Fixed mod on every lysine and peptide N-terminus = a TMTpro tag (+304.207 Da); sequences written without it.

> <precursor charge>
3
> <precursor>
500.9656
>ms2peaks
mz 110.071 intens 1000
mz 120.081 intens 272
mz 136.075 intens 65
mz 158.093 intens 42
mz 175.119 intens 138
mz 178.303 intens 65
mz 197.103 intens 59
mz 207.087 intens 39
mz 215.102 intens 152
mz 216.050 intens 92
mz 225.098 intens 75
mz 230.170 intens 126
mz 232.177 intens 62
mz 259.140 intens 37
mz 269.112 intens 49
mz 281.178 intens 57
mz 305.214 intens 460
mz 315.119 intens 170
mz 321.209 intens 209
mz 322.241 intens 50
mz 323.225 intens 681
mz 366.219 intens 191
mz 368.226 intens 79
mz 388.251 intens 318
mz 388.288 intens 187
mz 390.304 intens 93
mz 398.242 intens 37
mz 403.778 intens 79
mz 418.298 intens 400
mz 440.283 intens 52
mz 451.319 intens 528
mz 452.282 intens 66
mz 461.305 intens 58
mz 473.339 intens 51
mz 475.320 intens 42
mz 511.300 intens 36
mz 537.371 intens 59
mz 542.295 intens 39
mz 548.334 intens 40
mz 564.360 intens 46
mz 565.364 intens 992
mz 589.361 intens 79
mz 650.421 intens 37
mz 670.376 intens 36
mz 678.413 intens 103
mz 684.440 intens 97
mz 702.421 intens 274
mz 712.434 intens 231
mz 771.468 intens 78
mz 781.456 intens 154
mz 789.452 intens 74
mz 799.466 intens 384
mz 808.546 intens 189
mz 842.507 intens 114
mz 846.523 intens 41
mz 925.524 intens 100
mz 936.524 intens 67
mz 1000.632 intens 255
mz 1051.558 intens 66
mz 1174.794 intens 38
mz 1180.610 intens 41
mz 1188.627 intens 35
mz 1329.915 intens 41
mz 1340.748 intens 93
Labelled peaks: {"110.071": "Imm-H", "565.364": "b2+", "451.319": "y1+", "305.214": "tag ion", "418.298": "b1+", "799.466": "b4+", "702.421": "y3+", "120.081": "Imm-F", "712.434": "b3+", "781.456": "b4-H2O+", "684.440": "a3+", "390.304": "a1+", "771.468": "a4+", "225.098": "int(SH)", "789.452": "y4+", "936.524": "b5+", "197.103": "int(SH-CO)", "537.371": "a2+", "548.334": "y2-NH3+", "207.087": "int(SH-H2O)", "542.295": "y6++"}
ID: LFFSHNK, 0.99
Modifications: only the fixed ones; Bond coverage: 6 of 6; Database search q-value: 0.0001; From protein: Volume-regulated anion channel subunit LRRC8C (Lrrc8c, Q8R502); Residues: 665-671; Observed mass: 1499.875 Da; Residues whose order the peaks leave open: none

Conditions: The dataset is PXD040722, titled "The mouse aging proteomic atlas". Source species: Mus musculus. Experimental condition: strain: C57BL/6J; genotype: wild type; mixed in run: ages 6, 15, 24 and 30 months. The protease here was trypsin. Recorded on Orbitrap Fusion Lumos.